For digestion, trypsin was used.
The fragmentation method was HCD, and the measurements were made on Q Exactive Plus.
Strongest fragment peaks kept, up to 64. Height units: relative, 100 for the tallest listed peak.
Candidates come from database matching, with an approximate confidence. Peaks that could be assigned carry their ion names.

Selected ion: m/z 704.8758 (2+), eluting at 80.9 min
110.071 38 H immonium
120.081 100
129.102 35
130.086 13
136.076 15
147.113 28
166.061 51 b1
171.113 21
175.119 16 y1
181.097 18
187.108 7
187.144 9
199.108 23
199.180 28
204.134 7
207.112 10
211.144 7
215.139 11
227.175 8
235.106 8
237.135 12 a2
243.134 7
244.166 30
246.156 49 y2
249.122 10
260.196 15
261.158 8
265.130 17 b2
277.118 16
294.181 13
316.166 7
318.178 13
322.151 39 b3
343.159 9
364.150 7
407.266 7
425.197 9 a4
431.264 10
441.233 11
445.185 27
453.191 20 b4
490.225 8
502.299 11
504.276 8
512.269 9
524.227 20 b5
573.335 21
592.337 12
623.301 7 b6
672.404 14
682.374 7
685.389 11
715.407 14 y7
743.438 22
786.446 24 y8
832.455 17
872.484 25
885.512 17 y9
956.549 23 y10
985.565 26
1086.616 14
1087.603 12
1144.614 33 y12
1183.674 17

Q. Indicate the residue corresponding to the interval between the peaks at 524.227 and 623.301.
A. The spacing of 99.074 matches valine (V), whose residue mass is 99.068.

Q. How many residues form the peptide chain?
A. 14 amino acid residues.

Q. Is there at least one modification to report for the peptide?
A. Yes, the peptide bears formylation on the N-terminus.

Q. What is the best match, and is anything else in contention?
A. [Formyl]-HVGMAVAGLLADAR
Est. probability: 0.90
Competing matches: none in contention

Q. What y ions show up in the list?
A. y1, y2, y7, y8, y9, y10 and y12.

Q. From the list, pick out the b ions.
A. b1, b2, b3, b4, b5 and b6.

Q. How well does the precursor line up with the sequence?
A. Using the theoretical m/z of 704.8719, one obtains an error of +5.5 ppm.

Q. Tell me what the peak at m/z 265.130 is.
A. m/z 265.130 = b2; the first 2 residues (HV), charge 1+.